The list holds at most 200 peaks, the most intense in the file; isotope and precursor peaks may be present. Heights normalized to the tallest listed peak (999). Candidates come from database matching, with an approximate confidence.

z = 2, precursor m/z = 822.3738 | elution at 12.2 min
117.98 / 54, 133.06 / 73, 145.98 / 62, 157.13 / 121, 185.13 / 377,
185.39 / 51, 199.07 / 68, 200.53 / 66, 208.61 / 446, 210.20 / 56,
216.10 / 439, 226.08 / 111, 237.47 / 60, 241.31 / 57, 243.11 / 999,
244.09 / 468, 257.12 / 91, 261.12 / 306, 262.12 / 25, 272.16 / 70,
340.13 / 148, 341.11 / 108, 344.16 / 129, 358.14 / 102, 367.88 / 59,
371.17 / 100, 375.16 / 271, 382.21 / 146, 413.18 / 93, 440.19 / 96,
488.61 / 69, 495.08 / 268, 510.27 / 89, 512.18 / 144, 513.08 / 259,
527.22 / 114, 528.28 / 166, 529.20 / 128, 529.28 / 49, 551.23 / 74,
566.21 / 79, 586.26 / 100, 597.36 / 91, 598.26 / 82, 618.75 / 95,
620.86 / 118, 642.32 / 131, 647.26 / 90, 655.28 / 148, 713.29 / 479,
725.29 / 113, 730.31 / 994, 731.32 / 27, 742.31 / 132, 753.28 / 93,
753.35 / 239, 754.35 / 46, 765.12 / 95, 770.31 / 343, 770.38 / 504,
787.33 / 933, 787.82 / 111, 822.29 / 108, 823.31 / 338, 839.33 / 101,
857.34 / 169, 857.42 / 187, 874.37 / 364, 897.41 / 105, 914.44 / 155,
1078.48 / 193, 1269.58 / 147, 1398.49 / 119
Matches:
1. LASQQNQSGPSGNNQN | near certain
Mods: none; Molecular formula: C63H102N24O28; Monoisotopic mass: 1642.7295 Da; Bond coverage: 10 of 15; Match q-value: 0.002; From protein: TAR DNA-binding protein 43 (TARDBP, Q13148); Location: 340-355; Taxon: Homo sapiens; Precursor neutral mass: 1642.733 Da
Explained peaks:
  243.11 y2-H2O
  730.31 y7
  787.33 y8
  770.38 b7
  713.29 y7-NH3
  244.09 y2-NH3
  216.10 int SQ
  185.13 b2
  874.37 y9
  770.31 y8-NH3
  261.12 y2
  375.16 y3
  753.35 b7-NH3
  857.42 b8
  857.34 y9-NH3
  528.28 b5
  1269.58 b13
  382.21 b4-H2O
  642.32 b6
  344.16 int SQQ
  529.20 y5-NH3
  157.13 a2
  897.41 b9-NH3
  358.14 y3-NH3
  371.17 int QQN
  257.12 int QQ
  510.27 b5-H2O
  598.26 int PSGNNQ
  133.06 y1
  272.16 b3
  529.28 b5 iso1
  754.35 b7-NH3 iso1
  731.32 y7 iso1
  262.12 y2 iso1

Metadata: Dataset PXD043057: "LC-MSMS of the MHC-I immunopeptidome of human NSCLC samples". The sample material stems from Homo sapiens. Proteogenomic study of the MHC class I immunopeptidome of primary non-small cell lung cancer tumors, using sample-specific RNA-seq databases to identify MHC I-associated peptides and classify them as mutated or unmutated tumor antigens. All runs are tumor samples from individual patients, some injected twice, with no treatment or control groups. Digestion enzyme: none used. Source instrument: orbitrap.